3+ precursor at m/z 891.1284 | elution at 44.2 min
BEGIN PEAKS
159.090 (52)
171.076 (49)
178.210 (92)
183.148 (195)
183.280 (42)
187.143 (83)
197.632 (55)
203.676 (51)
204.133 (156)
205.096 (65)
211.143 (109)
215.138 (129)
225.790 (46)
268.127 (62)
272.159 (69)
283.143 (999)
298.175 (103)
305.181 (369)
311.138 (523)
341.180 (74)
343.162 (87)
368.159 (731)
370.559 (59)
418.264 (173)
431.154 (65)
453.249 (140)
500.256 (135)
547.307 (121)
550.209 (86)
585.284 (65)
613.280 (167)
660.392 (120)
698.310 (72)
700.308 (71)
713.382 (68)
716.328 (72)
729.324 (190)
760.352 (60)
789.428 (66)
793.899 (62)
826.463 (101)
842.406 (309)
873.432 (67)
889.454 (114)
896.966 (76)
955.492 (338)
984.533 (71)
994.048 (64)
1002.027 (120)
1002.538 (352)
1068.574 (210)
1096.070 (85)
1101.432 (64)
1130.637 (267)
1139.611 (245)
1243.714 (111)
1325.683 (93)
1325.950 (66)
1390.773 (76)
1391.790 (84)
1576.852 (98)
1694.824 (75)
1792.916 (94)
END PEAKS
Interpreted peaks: 183.148 int. PI-CO, 187.143 int. IT-CO, 204.133 y2, 205.096 int. FG, 211.143 int. PI, 215.138 int. IT, 272.159 int. GIT, 283.143 a2, 298.175 int. SPI, 305.181 y3, 311.138 b2, 343.162 int. LND, 368.159 b3, 418.264 y4, 547.307 y5, 613.280 int. PISEAD, 660.392 y6, 889.454 y8, 896.966 y16²⁺, 984.533 y9-H2O, 1002.027 y18²⁺, 1002.538 y9, 1096.070 y20²⁺, 1130.637 y10, 1243.714 y11, 1390.773 y12, 1576.852 y14, 1792.916 y16
Call: YFGITSPISEADFIKLNDIEITGK
Confidence: high
Mods: none; Error: -5.9 ppm; Explained intensity: 62%; Backbone bonds with an ion: 16 of 23; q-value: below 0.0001; From protein: Protein translocase subunit SecA (secA, A5F9W6); Location: 858-881; Taxon: Flavobacterium johnsoniae; Precursor neutral mass: 2670.363 Da

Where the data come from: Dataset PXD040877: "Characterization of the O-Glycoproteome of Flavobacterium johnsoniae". Taxonomy: Flavobacterium johnsoniae UW101. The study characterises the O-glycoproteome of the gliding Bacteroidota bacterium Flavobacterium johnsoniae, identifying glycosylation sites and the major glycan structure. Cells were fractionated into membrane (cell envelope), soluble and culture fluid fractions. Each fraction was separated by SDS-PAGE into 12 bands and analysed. Recorded for this sample: strain: UW101; material: soluble fraction; extract: SDS-PAGE gel bands, trypsin digest. For digestion, trypsin was used. Acquisition was done on Orbitrap Fusion Lumos.